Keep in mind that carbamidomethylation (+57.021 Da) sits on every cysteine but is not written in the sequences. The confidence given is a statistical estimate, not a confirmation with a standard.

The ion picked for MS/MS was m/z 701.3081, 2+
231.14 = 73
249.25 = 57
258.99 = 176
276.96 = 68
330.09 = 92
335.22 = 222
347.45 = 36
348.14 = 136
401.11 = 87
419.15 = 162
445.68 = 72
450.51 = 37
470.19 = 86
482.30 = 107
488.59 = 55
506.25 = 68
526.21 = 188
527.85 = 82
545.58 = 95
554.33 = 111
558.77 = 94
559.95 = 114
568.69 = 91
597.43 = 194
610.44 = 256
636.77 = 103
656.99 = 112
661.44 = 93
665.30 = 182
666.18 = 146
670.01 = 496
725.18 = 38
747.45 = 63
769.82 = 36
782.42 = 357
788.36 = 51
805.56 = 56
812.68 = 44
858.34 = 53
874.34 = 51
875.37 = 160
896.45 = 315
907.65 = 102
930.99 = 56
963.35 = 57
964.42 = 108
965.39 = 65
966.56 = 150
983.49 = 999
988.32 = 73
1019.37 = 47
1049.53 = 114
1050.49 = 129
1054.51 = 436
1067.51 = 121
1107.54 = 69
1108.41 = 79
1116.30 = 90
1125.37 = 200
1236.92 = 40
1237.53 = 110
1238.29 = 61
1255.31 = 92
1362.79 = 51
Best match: [+42.0106]-SFAASNGQDFGMK (75%); or none of these (25%)
Precursor neutral mass: 1400.602 Da
Explained peaks:
- y9, 983.49
- y10, 1054.51
- y7, 782.42
- y8, 896.45
- y3, 335.22
- y5, 597.43
- b4, 419.15
- b3, 348.14
- b10-NH3, 1050.49
- b10, 1067.51
- b10-H2O, 1049.53
- y11-H2O²⁺, 554.33
- b12-H2O, 1237.53
- y4, 482.30
- y12²⁺, 636.77
- b3-H2O, 330.09
- b4-H2O, 401.11
- y10²⁺, 527.85
- b5, 506.25
- a2, 249.25
- b8, 805.56
- b8-NH3, 788.36

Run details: Biological source: Bacillus subtilis subsp. subtilis str. 168. FLAG-tagged protein pulled down with anti-FLAG M2 beads from LB-grown cells, SDS-PAGE, in-gel trypsin digestion, C18 cleanup; Easy-nLC 1200, 50 cm C18 column, 60 min gradient, Q Exactive Plus, HCD, label-free. Sample details: strain: 168; material: cells; medium: LB; extract: anti-FLAG affinity pull-down, in-gel tryptic digest. The enzyme used for digestion was trypsin. Spectra were acquired on Q Exactive Plus. The fragment scans are low resolution (about ±0.5 m/z).